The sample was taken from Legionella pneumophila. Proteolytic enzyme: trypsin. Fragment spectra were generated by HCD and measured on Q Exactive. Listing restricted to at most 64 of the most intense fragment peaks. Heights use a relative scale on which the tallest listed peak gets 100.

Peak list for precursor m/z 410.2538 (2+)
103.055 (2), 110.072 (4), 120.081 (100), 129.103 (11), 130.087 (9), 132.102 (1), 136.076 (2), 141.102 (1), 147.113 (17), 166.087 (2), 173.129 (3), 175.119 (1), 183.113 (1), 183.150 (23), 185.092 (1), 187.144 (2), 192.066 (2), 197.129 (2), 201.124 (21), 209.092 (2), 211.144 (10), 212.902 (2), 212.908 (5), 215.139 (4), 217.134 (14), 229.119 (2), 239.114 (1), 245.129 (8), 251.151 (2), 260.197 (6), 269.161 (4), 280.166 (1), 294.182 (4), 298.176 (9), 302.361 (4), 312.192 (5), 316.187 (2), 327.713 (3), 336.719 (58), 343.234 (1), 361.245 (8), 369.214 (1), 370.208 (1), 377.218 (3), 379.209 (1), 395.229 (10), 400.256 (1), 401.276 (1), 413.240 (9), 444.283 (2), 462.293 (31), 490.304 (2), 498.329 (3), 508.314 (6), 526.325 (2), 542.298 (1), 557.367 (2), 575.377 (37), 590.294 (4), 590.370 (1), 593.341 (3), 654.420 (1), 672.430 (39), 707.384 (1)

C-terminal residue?
Lysine (K).

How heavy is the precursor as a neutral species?
The value is 818.493 Da, the product of (m/z − 1.00728) and 2.

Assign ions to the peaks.
147.113 [y1] | 260.197 [y2] | 361.245 [y3] | 462.293 [y4] | 575.377 [y5] | 672.430 [y6] | 336.719 [y6^2] | 245.129 [b2] | 129.103 [y1-H2O] | 130.087 [y1-NH3] | 343.234 [y3-H2O] | 444.283 [y4-H2O] | 557.367 [y5-H2O] | 654.420 [y6-H2O] | 327.713 [y6-H2O^2] | 542.298 [b5-H2O] | 217.134 [a2] | 183.150 [int(PI-CO)] | 187.144 [int(IT-CO)] | 197.129 [int(IT-H2O)] | 211.144 [int(PI)] | 215.139 [int(IT)] | 294.182 [int(PIT-H2O)] | 298.176 [int(ITT-H2O)] | 312.192 [int(PIT)] | 316.187 [int(ITT)] | 413.240 [int(PITT)] | 526.325 [int(PITTI)] | 120.081 [imm(F)]

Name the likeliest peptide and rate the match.
* FPITTIK (very strong)

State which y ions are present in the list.
y1, y2, y3, y4, y5 and y6.